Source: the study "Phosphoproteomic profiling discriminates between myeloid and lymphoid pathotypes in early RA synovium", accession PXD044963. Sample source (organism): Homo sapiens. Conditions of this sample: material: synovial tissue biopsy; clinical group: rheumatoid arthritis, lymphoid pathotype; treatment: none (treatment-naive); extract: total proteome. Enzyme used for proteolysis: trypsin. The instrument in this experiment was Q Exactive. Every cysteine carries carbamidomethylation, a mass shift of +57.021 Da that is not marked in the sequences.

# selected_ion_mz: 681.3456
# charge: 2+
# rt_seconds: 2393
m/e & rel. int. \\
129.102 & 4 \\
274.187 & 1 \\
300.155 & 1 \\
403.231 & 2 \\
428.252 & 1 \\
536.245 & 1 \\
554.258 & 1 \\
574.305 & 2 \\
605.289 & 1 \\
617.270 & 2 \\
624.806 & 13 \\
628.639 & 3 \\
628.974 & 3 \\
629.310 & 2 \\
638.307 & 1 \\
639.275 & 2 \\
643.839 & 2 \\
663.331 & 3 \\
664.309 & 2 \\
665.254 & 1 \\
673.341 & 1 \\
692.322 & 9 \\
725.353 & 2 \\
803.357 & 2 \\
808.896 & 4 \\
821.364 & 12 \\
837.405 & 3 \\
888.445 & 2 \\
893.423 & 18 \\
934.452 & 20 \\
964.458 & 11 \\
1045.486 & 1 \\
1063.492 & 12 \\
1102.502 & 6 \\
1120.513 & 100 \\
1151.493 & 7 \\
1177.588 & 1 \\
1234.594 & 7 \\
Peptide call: LKGELESSDQ[+0.9840]VR, probability 99%
Chemical formula: C56H96N16O23
Monoisotopic mass: 1360.6834 Da
Precursor error: -5.0 ppm
Intensity explained: 69%
Bond coverage: 9 of 11
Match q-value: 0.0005
Protein match: Ribosome-binding protein 1 (RRBP1, Q9P2E9)
Protein positions: 1184-1195
Ion assignments: y2 = 274.187, y3 = 403.231, y5 = 605.289, y6 = 692.322, y7 = 821.364, y8 = 934.452, y9 = 1063.492, y10 = 1120.513, y11 2+ = 624.806, b4 = 428.252, y7-H2O = 803.357, y9-H2O = 1045.486, y10-H2O = 1102.502, b10-NH3 2+ = 536.245, internal GEL = 300.155